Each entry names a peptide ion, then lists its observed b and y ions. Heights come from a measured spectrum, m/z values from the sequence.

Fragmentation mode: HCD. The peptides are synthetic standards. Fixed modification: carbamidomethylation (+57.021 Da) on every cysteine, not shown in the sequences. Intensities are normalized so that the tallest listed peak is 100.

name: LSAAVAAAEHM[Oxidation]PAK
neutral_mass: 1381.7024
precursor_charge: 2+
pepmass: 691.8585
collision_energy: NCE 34
M/Z,int,annotation
147.113,31.2,y1
201.123,27.1,b2
218.150,11.5,y2
272.160,50.0,b3
315.203,78.1,y3
343.198,79.2,b4
435.711,11.5,y8++
442.266,16.7,b5
462.238,26.0,y4
471.229,17.7,y9++
513.303,5.2,b6
520.763,14.6,y10++
556.282,9.4,y11++
584.340,29.2,b7
591.800,15.6,y12++
599.297,25.0,y5
635.316,14.6,y13++
728.340,15.6,y6
799.377,39.6,y7
870.414,54.2,y8
921.479,4.2,b10
941.451,100.0,y9
1040.519,35.4,y10
1068.514,7.3,b11
1111.556,12.5,y11
1182.594,6.2,y12
1269.626,4.2,y13

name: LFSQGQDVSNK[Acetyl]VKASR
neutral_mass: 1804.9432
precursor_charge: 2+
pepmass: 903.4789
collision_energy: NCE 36
M/Z,int,annotation
175.119,11.0,y1
261.160,43.0,b2
262.151,12.0,y2
333.188,43.0,y3
461.283,53.0,y4
560.352,28.0,y5
730.457,9.0,y6
773.403,10.0,y14++
844.500,31.0,y7
931.532,100.0,y8
1030.600,47.0,y9
1145.627,63.0,y10
1273.686,24.0,y11
1330.707,86.0,y12
1545.798,13.0,y14

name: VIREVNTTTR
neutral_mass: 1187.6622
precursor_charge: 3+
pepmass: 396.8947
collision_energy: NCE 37
M/Z,int,annotation
175.119,100.0,y1
185.134,2.0,b3++
189.111,1.0,y3++
213.160,12.0,b2
249.655,6.0,b4++
276.167,83.0,y2
369.261,37.0,b3
377.214,75.0,y3
478.262,52.0,y4
488.762,31.0,y8++
498.303,59.0,b4
545.304,34.0,y9++
592.305,21.0,y5
597.372,20.0,b5
691.373,6.0,y6
711.415,19.0,b6
820.416,8.0,y7